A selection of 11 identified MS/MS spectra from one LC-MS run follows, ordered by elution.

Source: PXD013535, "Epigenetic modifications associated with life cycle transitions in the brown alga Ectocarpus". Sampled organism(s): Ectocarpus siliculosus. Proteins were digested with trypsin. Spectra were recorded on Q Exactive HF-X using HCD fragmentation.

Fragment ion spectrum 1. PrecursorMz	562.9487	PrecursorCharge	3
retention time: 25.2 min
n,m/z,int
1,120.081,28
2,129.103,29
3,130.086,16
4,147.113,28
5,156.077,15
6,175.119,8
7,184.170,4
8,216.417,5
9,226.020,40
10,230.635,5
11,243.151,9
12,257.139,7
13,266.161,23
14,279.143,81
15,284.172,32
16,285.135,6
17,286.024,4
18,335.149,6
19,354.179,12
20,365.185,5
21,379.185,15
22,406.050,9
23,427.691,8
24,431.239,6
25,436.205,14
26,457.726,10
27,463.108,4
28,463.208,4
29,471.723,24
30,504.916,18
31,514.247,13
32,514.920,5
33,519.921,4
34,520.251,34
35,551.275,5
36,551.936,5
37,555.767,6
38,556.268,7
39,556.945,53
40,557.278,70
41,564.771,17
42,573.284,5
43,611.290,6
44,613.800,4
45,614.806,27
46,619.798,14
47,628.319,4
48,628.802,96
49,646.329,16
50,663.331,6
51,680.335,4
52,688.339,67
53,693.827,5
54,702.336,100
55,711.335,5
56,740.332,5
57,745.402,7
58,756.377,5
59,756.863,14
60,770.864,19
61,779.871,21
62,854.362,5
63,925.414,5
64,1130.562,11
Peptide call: RREDAENAVSQFHK
Posterior probability: 0.99
Molecular formula: C70H111N25O24
Theoretical neutral mass: 1685.8234 Da
Neutral mass: 1685.824 Da
Fragment assignments: 147.113 (y1 +K), 284.172 (y2 +H), 431.239 (y3 +F), 646.329 (y5 +SQ), 745.402 (y6 +V), 1130.562 (y10), 557.278 (b4), 279.143 (b4(2+)), 628.319 (b5 +A), 379.185 (b6(2+) +E), 436.205 (b7(2+) +N), 471.723 (b8(2+) +A), 564.771 (b10(2+) +VS), 628.802 (b11(2+) +Q), 702.336 (b12(2+) +F), 770.864 (b13(2+) +H), 129.103 (y1-H2O), 130.086 (y1-NH3), 266.161 (y2-H2O), 756.863 (y13-H2O(2+)), 611.290 (b5-NH3), 740.332 (b6-NH3), 427.691 (b7-NH3(2+)), 925.414 (b8-NH3), 463.208 (b8-NH3(2+)), 555.767 (b10-H2O(2+)), 556.268 (b10-NH3(2+)), 619.798 (b11-H2O(2+)), 693.827 (b12-NH3(2+)), 556.945 (precursor-H2O(3+)), 257.139 (internal FH-CO), 285.135 (internal FH), 120.081 (imm(F))

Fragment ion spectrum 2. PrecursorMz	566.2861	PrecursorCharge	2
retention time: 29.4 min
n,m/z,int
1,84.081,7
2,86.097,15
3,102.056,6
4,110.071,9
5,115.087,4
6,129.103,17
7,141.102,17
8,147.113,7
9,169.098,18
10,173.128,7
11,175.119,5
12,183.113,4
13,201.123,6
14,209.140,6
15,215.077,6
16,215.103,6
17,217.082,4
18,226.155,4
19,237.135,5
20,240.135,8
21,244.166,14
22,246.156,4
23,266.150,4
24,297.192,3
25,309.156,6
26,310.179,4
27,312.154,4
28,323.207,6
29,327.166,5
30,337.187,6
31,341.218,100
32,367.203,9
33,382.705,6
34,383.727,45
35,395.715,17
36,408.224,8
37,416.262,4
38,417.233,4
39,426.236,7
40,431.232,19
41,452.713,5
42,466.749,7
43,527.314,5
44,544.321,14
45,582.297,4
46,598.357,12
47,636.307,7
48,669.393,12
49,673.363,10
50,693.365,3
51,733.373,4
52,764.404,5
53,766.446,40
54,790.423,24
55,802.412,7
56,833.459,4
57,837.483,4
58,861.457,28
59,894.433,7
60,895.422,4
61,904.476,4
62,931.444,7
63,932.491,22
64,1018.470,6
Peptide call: LSEEEGAAVAR
Posterior probability: 0.90
Molecular formula: C46H78N14O19
Theoretical neutral mass: 1130.5568 Da
Neutral mass: 1130.558 Da
Fragment assignments: 175.119 (y1 +R), 246.156 (y2 +A), 416.262 (y4 +AV), 544.321 (y6 +GA), 673.363 (y7 +E), 337.187 (y7(2+)), 802.412 (y8 +E), 931.444 (y9 +E), 1018.470 (y10 +S), 201.123 (b2 +LS), 183.113 (b2-H2O), 312.154 (b3-H2O), 173.128 (a2), 86.097 (imm(L/I)), 102.056 (imm(E))

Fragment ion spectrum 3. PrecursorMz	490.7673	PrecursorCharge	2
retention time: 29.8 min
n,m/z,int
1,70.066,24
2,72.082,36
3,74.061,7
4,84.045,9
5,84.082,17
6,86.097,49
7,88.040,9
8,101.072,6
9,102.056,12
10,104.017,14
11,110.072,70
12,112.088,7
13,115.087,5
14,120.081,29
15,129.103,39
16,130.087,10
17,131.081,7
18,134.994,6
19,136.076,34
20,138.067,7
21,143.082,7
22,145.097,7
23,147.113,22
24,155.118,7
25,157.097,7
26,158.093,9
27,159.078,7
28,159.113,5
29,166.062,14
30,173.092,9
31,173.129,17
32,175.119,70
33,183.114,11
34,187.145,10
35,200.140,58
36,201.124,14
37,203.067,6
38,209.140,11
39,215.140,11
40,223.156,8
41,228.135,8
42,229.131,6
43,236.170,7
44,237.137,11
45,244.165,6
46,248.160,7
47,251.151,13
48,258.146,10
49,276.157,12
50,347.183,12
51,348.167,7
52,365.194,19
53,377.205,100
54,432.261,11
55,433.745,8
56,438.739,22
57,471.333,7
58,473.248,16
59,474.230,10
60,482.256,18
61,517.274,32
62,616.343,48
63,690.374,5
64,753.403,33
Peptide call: NLHVNLDR
Posterior probability: 0.99
Molecular formula: C41H69N15O13
Theoretical neutral mass: 979.5199 Da
Neutral mass: 979.520 Da
Fragment assignments: 175.119 (y1 +R), 517.274 (y4 +NLD), 616.343 (y5 +V), 753.403 (y6 +H), 377.205 (y6(2+)), 433.745 (y7(2+) +L), 228.135 (b2 +NL), 365.194 (b3 +H), 158.093 (y1-NH3), 347.183 (b3-H2O), 348.167 (b3-NH3), 200.140 (a2), 482.256 (precursor-NH3(2+)), 209.140 (internal HV-CO), 223.156 (internal LH-CO), 237.137 (internal HV), 251.151 (internal LH), 72.082 (imm(V)), 86.097 (imm(L/I)), 88.040 (imm(D)), 110.072 (imm(H)), 112.088 (imm(R-NH3))

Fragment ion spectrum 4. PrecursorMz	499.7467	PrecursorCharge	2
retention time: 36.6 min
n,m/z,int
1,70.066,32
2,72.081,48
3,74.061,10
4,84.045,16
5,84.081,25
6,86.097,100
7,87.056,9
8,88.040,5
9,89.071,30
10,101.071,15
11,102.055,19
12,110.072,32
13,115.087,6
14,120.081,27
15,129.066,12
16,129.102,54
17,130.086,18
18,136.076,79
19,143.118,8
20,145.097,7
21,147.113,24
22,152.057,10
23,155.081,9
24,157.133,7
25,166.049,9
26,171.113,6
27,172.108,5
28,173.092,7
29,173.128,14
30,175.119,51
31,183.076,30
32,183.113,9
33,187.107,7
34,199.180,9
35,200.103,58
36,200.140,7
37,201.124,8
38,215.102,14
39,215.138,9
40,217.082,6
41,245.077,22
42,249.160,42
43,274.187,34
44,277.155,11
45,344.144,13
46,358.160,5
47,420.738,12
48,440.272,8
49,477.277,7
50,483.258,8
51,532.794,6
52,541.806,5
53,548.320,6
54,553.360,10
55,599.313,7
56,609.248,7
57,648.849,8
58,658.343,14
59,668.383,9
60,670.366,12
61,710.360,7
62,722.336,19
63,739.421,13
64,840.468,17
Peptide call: YLIM[+15.9949]DAEK
Posterior probability: 0.90
Molecular formula: C44H71N9O15S
Theoretical neutral mass: 997.4790 Da
Neutral mass: 997.479 Da
Fragment assignments: 147.113 (y1 +K), 609.248 (y5), 722.336 (y6 +I), 277.155 (b2 +YL), 129.102 (y1-H2O), 130.086 (y1-NH3), 658.343 (y6-CH4SO), 249.160 (a2), 84.045 (imm(E-H2O)), 84.081 (imm(K-NH3)), 86.097 (imm(L/I)), 88.040 (imm(D)), 102.055 (imm(E)), 136.076 (imm(Y))
Probable second peptide in the scan: AQVDELTADLHKR (3+), giving 175.119 (y1), 200.103 (b2), 440.272 (y3), 553.360 (y4), 668.383 (y5), 739.421 (y6), 840.468 (y7)

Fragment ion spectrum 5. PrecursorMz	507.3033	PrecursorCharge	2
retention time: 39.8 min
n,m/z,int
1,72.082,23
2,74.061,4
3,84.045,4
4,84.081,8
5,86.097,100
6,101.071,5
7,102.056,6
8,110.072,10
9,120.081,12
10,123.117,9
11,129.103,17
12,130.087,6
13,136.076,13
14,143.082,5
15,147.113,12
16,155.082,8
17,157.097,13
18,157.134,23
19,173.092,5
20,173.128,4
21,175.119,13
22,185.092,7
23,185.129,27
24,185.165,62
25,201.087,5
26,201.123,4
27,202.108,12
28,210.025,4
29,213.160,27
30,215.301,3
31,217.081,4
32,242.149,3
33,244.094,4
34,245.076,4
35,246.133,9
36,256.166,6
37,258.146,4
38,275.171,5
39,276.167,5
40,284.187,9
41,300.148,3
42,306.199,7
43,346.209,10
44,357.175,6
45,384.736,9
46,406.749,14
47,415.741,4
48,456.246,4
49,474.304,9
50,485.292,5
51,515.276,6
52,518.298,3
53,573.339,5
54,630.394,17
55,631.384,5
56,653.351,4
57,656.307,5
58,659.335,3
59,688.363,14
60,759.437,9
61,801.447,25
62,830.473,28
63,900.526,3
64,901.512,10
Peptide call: IVIDQVAQK
Posterior probability: 0.99
Molecular formula: C45H80N12O14
Theoretical neutral mass: 1012.5917 Da
Neutral mass: 1012.592 Da
Fragment assignments: 147.113 (y1 +K), 275.171 (y2 +Q), 346.209 (y3 +A), 573.339 (y5 +QV), 688.363 (y6 +D), 801.447 (y7 +I), 213.160 (b2 +IV), 129.103 (y1-H2O), 130.087 (y1-NH3), 258.146 (y2-NH3), 185.165 (a2), 244.094 (internal DQ), 357.175 (internal IDQ), 456.246 (internal VIDQ), 72.082 (imm(V)), 84.045 (imm(Q-NH3)), 84.081 (imm(K-NH3)), 86.097 (imm(L/I)), 101.071 (imm(Q))

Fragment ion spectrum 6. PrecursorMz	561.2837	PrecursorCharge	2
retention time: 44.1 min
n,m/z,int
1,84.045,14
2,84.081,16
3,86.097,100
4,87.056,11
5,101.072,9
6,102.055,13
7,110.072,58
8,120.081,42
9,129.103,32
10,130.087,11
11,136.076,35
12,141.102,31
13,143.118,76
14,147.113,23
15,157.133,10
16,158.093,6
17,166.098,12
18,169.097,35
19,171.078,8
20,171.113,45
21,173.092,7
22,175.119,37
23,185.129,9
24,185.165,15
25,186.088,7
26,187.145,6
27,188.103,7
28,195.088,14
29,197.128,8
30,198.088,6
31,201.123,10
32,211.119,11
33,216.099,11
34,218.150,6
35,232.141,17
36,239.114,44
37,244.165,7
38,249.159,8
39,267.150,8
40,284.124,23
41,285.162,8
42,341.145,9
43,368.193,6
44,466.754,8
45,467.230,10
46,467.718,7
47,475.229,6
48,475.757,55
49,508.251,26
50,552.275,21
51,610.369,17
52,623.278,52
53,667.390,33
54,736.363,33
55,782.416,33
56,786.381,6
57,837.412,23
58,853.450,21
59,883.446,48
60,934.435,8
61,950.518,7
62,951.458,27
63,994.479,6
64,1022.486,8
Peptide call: VANTIDFEGR
Posterior probability: 0.99
Molecular formula: C48H76N14O17
Theoretical neutral mass: 1120.5513 Da
Neutral mass: 1120.553 Da
Fragment assignments: 175.119 (y1 +R), 232.141 (y2 +G), 508.251 (y4 +FE), 623.278 (y5 +D), 736.363 (y6 +I), 837.412 (y7 +T), 951.458 (y8 +N), 1022.486 (y9 +A), 171.113 (b2 +VA), 158.093 (y1-NH3), 934.435 (y8-NH3), 467.230 (y8-H2O(2+)), 467.718 (y8-NH3(2+)), 368.193 (b4-H2O), 143.118 (a2), 552.275 (precursor-H2O(2+)), 186.088 (internal AN), 188.103 (internal NT-CO), 198.088 (internal NT-H2O), 216.099 (internal NT), 84.045 (imm(E-H2O)), 86.097 (imm(L/I)), 87.056 (imm(N)), 102.055 (imm(E)), 120.081 (imm(F))

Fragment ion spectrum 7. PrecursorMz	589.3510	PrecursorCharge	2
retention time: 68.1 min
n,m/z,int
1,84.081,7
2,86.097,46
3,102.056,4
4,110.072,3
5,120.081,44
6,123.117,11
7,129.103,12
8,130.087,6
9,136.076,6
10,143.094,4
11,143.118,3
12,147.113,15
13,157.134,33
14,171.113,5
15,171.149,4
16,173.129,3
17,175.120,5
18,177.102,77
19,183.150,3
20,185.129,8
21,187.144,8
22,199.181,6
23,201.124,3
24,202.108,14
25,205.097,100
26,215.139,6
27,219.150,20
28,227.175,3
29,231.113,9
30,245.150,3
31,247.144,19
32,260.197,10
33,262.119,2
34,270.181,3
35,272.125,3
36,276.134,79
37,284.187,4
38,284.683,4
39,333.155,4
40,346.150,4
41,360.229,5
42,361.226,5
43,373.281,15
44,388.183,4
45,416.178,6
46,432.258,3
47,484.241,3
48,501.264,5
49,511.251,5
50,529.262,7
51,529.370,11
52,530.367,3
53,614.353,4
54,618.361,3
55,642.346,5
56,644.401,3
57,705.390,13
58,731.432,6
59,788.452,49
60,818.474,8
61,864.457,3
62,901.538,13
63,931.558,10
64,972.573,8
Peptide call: FVLLSSVGVTR
Posterior probability: 0.99
Molecular formula: C54H92N14O15
Theoretical neutral mass: 1176.6867 Da
Neutral mass: 1176.687 Da
Fragment assignments: 175.120 (y1 +R), 432.258 (y4 +GVT), 618.361 (y6 +SV), 705.390 (y7 +S), 818.474 (y8 +L), 931.558 (y9 +L), 247.144 (b2 +FV), 360.229 (b3 +L), 219.150 (a2), 86.097 (imm(L/I)), 120.081 (imm(F))
Probable second peptide in the scan: GFAIGSDGVLLK (2+), giving 147.113 (y1), 205.097 (b2), 260.197 (y2), 276.134 (b3), 373.281 (y3), 529.370 (y5), 644.401 (y6), 731.432 (y7), 788.452 (y8), 901.538 (y9), 972.573 (y10)

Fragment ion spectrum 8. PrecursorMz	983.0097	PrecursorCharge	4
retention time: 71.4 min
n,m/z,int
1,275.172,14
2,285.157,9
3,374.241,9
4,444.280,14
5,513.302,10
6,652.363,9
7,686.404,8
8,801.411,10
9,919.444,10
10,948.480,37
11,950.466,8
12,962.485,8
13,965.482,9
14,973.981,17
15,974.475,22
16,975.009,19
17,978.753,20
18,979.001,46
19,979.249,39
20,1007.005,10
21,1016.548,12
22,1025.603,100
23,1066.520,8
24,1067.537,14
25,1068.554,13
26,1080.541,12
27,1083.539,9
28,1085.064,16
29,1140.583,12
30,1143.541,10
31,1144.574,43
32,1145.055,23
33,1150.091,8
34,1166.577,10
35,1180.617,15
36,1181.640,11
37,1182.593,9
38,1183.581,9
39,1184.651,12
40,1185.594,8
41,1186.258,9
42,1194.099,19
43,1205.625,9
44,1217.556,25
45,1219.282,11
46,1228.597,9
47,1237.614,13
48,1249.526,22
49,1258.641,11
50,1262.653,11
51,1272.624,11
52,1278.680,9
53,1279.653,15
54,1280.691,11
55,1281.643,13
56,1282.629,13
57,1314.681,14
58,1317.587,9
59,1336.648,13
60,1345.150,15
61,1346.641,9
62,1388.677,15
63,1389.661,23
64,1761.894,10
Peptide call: TVEDRVTFPVNFNIQHNFEVSSQSKPAQIELVQK
Posterior probability: 0.90
Molecular formula: C175H274N48O55
Theoretical neutral mass: 3928.0119 Da
Neutral mass: 3928.010 Da
Fragment assignments: 275.172 (y2 +QK), 374.241 (y3 +V), 1025.603 (y9), 513.302 (y9(2+)), 1016.548 (y18(2+)), 1085.064 (y19(2+) +H), 1205.625 (y21(2+) +IQ), 1262.653 (y22(2+) +N), 801.411 (b7), 948.480 (b8 +F), 1258.641 (b11 +PVN), 1144.574 (b19(2+)), 1194.099 (b20(2+) +V), 1237.614 (b21(2+) +S), 1345.150 (b23(2+) +SQ), 1388.677 (b24(2+) +S), 1067.537 (b28(3+)), 1140.583 (y20-NH3(2+)), 1185.594 (b20-NH3(2+)), 1228.597 (b21-H2O(2+)), 1272.624 (b22-NH3(2+)), 1336.648 (b23-NH3(2+)), 978.753 (precursor-NH3(4+)), 652.363 (internal PAQIEL), 979.001 (precursor-NH3(4+) iso1), 979.249 (precursor-NH3(4+) iso2)

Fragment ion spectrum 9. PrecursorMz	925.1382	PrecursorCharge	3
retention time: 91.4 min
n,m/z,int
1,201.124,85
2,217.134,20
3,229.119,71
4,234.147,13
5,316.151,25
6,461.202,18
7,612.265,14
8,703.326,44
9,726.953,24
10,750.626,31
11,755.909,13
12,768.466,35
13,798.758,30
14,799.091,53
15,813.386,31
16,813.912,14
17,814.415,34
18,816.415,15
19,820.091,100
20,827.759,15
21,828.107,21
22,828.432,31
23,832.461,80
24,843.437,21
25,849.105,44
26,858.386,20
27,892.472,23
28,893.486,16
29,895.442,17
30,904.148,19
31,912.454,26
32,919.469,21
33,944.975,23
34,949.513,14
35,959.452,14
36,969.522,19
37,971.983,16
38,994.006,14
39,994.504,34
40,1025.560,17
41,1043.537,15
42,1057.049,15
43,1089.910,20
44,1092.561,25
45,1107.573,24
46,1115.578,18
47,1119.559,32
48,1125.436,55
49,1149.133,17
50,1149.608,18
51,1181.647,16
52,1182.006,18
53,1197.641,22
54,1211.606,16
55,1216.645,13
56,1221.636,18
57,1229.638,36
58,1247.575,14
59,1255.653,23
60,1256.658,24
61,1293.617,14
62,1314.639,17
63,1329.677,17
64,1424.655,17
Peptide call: DLSPFTDTIKELVESEHPVLSM[+15.9949]AAK
Posterior probability: 0.90
Molecular formula: C122H197N29O42S
Theoretical neutral mass: 2772.3892 Da
Neutral mass: 2772.393 Da
Fragment assignments: 832.461 (y8), 969.522 (y9 +H), 1314.639 (y12 +ESE), 892.472 (y16(2+)), 1057.049 (y19(2+) +DTI), 1107.573 (y20(2+) +T), 1229.638 (y22(2+) +PF), 820.091 (y22(3+)), 849.105 (y23(3+) +S), 229.119 (b2 +DL), 316.151 (b3 +S), 768.466 (y8-CH4SO), 1197.641 (y22-CH4SO(2+)), 201.124 (a2), 919.469 (precursor-NH3(3+)), 461.202 (internal PFTD)

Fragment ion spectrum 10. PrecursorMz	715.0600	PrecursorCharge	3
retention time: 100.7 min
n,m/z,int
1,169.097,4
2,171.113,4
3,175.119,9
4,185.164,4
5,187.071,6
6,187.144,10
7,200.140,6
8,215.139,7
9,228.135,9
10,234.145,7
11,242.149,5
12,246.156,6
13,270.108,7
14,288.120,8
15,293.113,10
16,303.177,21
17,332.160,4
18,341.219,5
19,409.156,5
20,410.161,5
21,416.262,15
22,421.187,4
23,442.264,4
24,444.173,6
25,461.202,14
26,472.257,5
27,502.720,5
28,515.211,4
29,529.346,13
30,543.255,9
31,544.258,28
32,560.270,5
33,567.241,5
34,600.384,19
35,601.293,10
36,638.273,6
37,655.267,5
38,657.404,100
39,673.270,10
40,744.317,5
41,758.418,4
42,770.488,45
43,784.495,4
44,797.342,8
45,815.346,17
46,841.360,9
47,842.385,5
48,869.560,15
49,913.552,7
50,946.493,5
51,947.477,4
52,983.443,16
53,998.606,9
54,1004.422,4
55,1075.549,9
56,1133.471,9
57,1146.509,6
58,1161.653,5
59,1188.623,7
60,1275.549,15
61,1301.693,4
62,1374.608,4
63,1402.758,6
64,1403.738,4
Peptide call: ADTLNLITLLESDHLFISK
Posterior probability: 0.90
Molecular formula: C97H159N23O31
Theoretical neutral mass: 2142.1572 Da
Neutral mass: 2142.158 Da
Fragment assignments: 234.145 (y2 +SK), 946.493 (y8), 1075.549 (y9 +E), 1188.623 (y10 +L), 1301.693 (y11 +L), 1402.758 (y12 +T), 758.418 (y13(2+) +I), 187.071 (b2 +AD), 288.120 (b3 +T), 270.108 (b3-H2O)

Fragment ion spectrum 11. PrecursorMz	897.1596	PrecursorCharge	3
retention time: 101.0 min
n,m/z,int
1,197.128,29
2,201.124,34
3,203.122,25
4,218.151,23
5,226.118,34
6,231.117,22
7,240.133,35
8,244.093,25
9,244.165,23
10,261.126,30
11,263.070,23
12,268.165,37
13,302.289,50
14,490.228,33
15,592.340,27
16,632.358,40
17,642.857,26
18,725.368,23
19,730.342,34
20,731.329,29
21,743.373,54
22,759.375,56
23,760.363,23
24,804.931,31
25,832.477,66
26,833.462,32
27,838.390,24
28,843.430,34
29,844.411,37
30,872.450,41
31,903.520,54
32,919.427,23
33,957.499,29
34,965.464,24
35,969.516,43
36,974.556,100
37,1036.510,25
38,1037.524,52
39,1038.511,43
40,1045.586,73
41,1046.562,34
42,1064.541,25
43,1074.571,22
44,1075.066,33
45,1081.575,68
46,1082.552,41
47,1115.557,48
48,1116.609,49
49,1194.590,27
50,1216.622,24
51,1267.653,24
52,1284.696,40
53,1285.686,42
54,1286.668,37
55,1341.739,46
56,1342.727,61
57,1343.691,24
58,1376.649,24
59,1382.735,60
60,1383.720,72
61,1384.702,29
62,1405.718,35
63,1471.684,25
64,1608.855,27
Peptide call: LM[+15.9949]TQPGVGPLAPVAGPAAAAASLAETLAK
Posterior probability: 0.90
Molecular formula: C119H201N31O37S
Theoretical neutral mass: 2688.4520 Da
Neutral mass: 2688.457 Da
Fragment assignments: 218.151 (y2 +AK), 632.358 (y6), 832.477 (y8 +SL), 903.520 (y9 +A), 974.556 (y10 +A), 1045.586 (y11 +A), 1116.609 (y12 +A), 1284.696 (y14 +PA), 642.857 (y14(2+)), 1341.739 (y15 +G), 261.126 (b2 +LM[+15.9949]), 490.228 (b4 +TQ), 743.373 (b7 +PGV), 1081.575 (b11), 201.124 (y2-NH3), 197.128 (b2-CH4SO), 725.368 (b7-H2O), 1064.541 (b11-NH3), 226.118 (internal AGP), 240.133 (internal PAA), 268.165 (internal GPL)